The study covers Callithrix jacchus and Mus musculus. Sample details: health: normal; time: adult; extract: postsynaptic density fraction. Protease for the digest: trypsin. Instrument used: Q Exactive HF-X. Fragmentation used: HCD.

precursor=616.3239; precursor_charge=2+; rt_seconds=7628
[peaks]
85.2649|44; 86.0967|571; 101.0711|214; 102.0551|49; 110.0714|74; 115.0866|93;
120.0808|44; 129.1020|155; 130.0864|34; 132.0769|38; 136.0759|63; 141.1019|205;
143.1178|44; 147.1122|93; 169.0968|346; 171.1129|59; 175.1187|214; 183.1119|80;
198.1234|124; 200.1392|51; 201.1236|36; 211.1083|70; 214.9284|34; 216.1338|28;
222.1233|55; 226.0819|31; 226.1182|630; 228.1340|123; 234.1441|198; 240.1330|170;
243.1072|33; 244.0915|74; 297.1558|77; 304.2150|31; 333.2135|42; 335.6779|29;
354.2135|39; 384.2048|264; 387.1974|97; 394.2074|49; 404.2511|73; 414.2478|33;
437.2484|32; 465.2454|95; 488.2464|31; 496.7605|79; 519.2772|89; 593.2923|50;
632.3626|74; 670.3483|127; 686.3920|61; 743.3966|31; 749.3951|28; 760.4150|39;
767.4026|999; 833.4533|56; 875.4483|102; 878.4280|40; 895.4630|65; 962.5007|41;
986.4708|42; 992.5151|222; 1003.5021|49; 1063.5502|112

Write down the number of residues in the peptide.
12 residues.

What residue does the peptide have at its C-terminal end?
That is arginine (R).

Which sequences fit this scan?
APAPQPPSVPDR [very high, 99%]

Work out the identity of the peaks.
Imm-Q (101.0711) | a2+ (141.1019) | b2+ (169.0968) | y1+ (175.1187) | internal PQ-CO (198.1234) | b3-H2O+ (222.1233) | internal PQ (226.1182) | b3+ (240.1330) | internal APQ (297.1558) | y6++ (335.6779) | y7++ (384.2048) | y3+ (387.1974) | internal PAPQ (394.2074) | a5+ (437.2484) | b5+ (465.2454) | y9-NH3++ (488.2464) | y9++ (496.7605) | internal PPSVPD (593.2923) | y6+ (670.3483) | y7-H2O+ (749.3951) | y7+ (767.4026) | y8-NH3+ (878.4280) | y8+ (895.4630) | y9+ (992.5151) | y10+ (1063.5502)

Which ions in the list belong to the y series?
y1, y3, y6, y7, y8, y9 and y10.

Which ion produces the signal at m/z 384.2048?
The signal at m/z 384.2048 corresponds to y7++, namely the last 7 residues (PPSVPDR), charge 2+.

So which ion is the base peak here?
The signal at m/z 767.4026 corresponds to y7+, namely the last 7 residues (PPSVPDR), charge 1+.

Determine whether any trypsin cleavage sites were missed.
No, none.